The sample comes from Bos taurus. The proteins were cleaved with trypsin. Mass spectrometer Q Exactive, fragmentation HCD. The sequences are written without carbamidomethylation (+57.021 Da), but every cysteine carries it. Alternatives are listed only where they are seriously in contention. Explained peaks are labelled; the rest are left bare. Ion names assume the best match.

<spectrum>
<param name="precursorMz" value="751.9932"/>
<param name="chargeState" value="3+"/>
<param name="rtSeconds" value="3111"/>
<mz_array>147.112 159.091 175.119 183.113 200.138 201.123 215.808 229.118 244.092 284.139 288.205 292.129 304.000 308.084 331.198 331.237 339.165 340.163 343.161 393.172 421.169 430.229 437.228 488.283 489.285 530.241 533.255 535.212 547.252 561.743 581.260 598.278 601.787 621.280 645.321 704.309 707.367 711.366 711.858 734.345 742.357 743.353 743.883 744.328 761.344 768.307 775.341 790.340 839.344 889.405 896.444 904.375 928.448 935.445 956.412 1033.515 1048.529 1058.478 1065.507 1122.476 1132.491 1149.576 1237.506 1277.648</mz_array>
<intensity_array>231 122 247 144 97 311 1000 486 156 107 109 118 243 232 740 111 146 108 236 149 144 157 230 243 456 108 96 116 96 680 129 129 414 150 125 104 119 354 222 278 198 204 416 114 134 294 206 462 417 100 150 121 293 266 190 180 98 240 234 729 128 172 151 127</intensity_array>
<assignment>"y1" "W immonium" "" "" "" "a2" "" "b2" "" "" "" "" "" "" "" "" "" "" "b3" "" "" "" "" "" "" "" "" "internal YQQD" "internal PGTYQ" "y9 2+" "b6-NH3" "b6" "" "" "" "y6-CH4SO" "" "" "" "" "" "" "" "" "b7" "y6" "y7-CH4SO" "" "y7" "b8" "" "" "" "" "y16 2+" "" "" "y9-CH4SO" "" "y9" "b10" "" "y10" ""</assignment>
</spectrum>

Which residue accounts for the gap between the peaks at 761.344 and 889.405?
The gap comes to 128.061. The residue that fits is glutamine (Q), residue mass 128.059.

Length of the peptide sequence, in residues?
Its length is 19 residues.

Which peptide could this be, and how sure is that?
VENPGTYQQDPWAM(+15.99)TDEEK - very strong
Probably co-isolated: QVQTLTCEVDALK (2+), giving y8 935.445, y9 1048.529, y10 1149.576, y11 1277.648